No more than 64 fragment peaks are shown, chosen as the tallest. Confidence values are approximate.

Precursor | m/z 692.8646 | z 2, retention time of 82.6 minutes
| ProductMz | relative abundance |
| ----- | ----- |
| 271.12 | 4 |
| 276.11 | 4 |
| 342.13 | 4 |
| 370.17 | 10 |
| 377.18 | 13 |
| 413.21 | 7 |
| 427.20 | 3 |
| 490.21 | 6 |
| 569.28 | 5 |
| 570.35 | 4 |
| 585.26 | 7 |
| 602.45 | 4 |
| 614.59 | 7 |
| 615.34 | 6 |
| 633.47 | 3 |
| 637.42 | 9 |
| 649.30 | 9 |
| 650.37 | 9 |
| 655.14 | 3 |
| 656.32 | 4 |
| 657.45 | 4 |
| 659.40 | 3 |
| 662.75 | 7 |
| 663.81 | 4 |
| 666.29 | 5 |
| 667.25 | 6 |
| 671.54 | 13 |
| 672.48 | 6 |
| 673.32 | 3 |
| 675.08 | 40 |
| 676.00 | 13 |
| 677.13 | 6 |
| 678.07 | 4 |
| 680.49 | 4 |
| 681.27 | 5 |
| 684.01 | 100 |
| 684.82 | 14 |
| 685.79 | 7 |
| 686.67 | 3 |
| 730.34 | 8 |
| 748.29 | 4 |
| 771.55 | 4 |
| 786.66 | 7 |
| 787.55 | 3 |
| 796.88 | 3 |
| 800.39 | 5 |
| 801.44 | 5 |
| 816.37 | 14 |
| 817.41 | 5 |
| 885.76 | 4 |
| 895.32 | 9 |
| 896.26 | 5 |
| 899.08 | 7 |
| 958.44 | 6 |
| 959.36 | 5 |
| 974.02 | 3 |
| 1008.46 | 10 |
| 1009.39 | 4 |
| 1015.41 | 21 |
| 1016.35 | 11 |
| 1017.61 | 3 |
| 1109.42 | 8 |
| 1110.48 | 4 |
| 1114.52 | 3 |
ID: (carb)-LNVGGTYFLTTR
Posterior probability: 0.90
Formula: C62H97N17O19
Monoisotopic mass: 1383.7147 Da
Mass error: -0.0 ppm
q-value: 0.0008
Measured neutral mass: 1383.715 Da
Peak annotations:
ion	m/z
prec-H2O++	684.01
y9+	1015.41
y3+	377.18
y9+ isotope	1016.35
b3+	370.17
b9+	1008.46
y5+	637.42
b8+	895.32
b7-H2O+	730.34
b6+	585.26
y8+	958.44
y4+	490.21
y6+	800.39
b8+ isotope	896.26
y8+ isotope	959.36
b7+	748.29
b9+ isotope	1009.39
b2+	271.12
y2+	276.11
a3+	342.13
b4+	427.20
y10+	1114.52

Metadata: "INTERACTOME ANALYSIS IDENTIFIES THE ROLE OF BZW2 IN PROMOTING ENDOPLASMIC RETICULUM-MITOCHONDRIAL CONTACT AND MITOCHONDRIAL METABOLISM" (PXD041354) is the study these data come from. Sample organism: Homo sapiens. The sample: strain: HEK293; material: cells; genotype: stable BZW2 expression; extract: anti-FLAG immunoprecipitation. Cleavage enzyme: trypsin. Run on Orbitrap Fusion, fragmented with CID. The fragment scans are low resolution (about ±0.5 m/z).